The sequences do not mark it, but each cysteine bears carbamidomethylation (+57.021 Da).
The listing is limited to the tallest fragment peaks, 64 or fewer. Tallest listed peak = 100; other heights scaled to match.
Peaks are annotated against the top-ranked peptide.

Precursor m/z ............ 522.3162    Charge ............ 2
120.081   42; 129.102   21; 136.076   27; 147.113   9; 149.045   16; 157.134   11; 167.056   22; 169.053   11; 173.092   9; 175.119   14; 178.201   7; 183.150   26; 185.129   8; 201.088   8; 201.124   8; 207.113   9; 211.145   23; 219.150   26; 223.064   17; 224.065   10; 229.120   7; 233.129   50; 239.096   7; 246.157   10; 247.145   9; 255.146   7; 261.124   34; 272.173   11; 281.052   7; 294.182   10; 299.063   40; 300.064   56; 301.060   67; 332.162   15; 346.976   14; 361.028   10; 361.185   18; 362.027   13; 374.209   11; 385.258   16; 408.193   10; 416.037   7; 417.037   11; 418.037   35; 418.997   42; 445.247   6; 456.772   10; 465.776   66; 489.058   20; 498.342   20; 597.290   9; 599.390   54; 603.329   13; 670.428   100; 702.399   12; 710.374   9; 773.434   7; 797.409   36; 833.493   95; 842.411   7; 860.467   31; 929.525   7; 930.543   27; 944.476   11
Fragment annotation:
y(1): 175.119
y(2): 272.173
y(3): 385.258
y(4): 498.342
y(5): 599.390
y(6): 670.428
y(7): 833.493
y(8): 930.543
y(8)++: 465.776
b(2): 211.145
b(3): 374.209
b(4): 445.247
y(2)-NH3: 255.146
y(8)-H2O++: 456.772
a(2): 183.150
int PYA: 332.162
Imm-Y: 136.076
Ranked matches:
1. LPYATIIPR, high
Molecular formula: C50H82N12O12
Explained intensity: 38%
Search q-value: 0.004
Termini: one end was not made by the enzyme
Order taken from the database: none

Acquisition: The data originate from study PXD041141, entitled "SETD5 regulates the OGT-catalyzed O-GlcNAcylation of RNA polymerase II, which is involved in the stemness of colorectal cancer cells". Derived from Homo sapiens. The study asks how SETD5 drives stemness of colorectal cancer cells and whether it mediates OGT-catalyzed O-GlcNAcylation of RNA polymerase II. For mass spectrometry, Flag-tagged SETD5 was expressed in HEK293T cells together with OGT under OGA inhibitor (Thiamet-G) treatment, immunoprecipitated, and gel-digested to map its O-GlcNAcylation sites. Experimental condition: strain: HEK293T; material: cells, anti-FLAG immunoprecipitate (SETD5 gel band); genotype: Flag-SETD5 and OGT overexpression; treatment: Thiamet-G (OGA inhibitor); extract: anti-FLAG immunoprecipitation, in-gel tryptic digest. The peptides result from digestion with trypsin. MS/MS on Orbitrap Fusion Lumos, fragmentation by HCD.